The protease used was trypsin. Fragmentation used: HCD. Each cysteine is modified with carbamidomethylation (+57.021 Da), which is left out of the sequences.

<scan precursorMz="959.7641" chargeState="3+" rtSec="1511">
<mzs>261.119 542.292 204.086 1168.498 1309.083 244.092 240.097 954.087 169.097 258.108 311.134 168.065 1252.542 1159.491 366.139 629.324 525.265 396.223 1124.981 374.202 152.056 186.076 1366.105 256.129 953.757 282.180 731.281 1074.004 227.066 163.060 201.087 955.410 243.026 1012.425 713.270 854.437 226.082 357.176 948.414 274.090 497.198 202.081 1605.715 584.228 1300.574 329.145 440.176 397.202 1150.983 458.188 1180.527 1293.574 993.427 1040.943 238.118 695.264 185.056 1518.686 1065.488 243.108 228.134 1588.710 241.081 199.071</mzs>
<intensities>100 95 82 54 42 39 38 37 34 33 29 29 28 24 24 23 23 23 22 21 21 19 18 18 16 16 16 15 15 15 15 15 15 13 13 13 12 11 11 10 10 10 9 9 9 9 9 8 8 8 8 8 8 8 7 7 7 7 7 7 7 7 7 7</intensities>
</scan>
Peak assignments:
261.119,y2
374.202,y3
542.292,y5
629.324,y6
854.437,y9
1074.004,y22++
258.108,b2
329.145,b3
458.188,b4
731.281,b7
955.410,b19++
1012.425,b20++
1040.943,b21++
1124.981,b23++
1168.498,b24++
1252.542,b26++
1309.083,b27++
1366.105,b28++
243.108,y2-H2O
244.092,y2-NH3
357.176,y3-NH3
525.265,y5-NH3
1065.488,y22-NH3++
240.097,b2-H2O
241.081,b2-NH3
311.134,b3-H2O
440.176,b4-H2O
497.198,b5-H2O
584.228,b6-H2O
713.270,b7-H2O
1159.491,b24-H2O++
1300.574,b27-NH3++
953.757,p-H2O+++
954.087,p-NH3+++
169.097,internal PA
201.087,internal AE
228.134,internal LN
238.118,internal PAS-H2O
256.129,internal PAS
282.180,internal PAL
396.223,internal PALN
Match: EQAEGSEPTSGTEGPEHSVNGPASPALNQ 0.90
Elemental formula: C117H181N35O50
Mass error: +0.3 ppm
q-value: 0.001